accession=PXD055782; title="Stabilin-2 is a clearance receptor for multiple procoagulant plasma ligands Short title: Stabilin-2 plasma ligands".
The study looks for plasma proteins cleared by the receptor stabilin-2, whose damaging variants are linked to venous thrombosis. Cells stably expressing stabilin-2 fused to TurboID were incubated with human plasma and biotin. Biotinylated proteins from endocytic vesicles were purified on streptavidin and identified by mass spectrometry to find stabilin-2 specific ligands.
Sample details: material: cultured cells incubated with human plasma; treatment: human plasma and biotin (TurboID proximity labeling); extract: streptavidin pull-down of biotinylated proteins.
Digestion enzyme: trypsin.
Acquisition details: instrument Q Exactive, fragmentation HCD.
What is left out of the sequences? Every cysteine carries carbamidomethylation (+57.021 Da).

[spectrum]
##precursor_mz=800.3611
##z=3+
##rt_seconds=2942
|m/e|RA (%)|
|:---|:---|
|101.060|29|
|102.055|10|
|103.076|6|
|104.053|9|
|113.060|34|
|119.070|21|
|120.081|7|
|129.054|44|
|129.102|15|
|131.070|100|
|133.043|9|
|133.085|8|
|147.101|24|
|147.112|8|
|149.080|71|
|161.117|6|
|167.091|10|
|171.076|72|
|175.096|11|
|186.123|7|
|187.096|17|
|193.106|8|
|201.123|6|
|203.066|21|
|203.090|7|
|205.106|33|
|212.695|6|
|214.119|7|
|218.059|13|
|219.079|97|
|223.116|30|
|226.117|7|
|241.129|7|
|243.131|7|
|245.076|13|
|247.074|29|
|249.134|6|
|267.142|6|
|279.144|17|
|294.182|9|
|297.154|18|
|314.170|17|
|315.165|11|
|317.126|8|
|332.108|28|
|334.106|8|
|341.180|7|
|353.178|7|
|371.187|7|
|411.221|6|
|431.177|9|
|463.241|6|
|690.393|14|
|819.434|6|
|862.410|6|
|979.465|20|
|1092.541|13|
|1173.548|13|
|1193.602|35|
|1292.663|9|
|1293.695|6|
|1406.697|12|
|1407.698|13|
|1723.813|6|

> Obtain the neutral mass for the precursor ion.
2398.061 Da, calculated as (m/z − 1.00728) × 3.

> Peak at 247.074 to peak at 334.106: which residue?
The gap equals 87.032 and corresponds to serine (S), which has a residue mass of 87.032.

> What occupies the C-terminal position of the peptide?
Lysine, i.e. K.

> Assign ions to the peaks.
147.112 is y1, 294.182 is y2, 690.393 is y6, 819.434 is y7, 979.465 is y8, 1092.541 is y9, 1193.602 is y10, 1292.663 is y11, 1406.697 is y12, 247.074 is b2, 334.106 is b3, 129.102 is y1-H2O, 219.079 is a2, 297.154 is NVT-H2O internal, 315.165 is NVT internal, 317.126 is VGC internal, 332.108 is SDE internal, 431.177 is SDEV internal, 102.055 is immonium E, 104.053 is immonium M, 120.081 is immonium F, 133.043 is immonium C(cam), 1407.698 is y12 isotope

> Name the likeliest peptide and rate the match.
DMSDEVGCVNVTLCEGPNKFK [99%]

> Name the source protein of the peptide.
Low-density lipoprotein receptor (LDLR, P01130), residues 263 to 283.